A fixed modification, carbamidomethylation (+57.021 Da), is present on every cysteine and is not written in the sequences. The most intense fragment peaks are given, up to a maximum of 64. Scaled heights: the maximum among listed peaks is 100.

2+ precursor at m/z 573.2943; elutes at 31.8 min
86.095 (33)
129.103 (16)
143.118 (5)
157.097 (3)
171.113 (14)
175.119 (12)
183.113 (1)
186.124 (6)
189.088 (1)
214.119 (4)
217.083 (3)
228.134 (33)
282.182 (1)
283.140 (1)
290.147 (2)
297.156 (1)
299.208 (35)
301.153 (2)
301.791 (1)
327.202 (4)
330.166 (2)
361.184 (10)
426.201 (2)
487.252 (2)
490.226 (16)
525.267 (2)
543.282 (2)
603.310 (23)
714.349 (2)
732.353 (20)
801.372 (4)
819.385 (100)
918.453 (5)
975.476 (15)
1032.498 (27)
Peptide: LGGVSELEADR (prob. 99%)
Modified residues: none
Theoretical neutral mass: 1144.5724 Da
Precursor error: +1.4 ppm
Explained intensity: 96%
Cleavages seen: 10 of 10
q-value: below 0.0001
Protein match: CSN8/PSMD8/EIF3K domain-containing protein (SMACR_03534, A0A8S9A2V4)
Species: Sordaria macrospora
Neutral mass: 1144.574 Da
Fragment assignments:
86.10,L/I immonium
129.10,int. GV-CO
143.12,a2
157.10,int. GV
171.11,b2
175.12,y1
189.09,int. SE-CO
214.12,int. GGV
217.08,int. SE
228.13,b3
290.15,y2
299.21,a4
301.15,int. GGVS
327.20,b4
330.17,int. SEL
361.18,y3
490.23,y4
525.27,b6-H2O
543.28,b6
603.31,y5
714.35,y6-H2O
732.35,y6
801.37,y7-H2O
819.39,y7
918.45,y8
975.48,y9
1032.50,y10

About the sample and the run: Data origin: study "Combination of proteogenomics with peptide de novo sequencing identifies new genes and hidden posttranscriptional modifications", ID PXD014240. The sample comes from Sordaria macrospora. Conditions of this sample: strain: R19027 (wild type); genotype: wild type; genome: PRJNA391581; material: mycelium; time: 7 days; medium: BMM liquid medium; method: trypsin digestion, pH 8. The proteins had been digested by trypsin.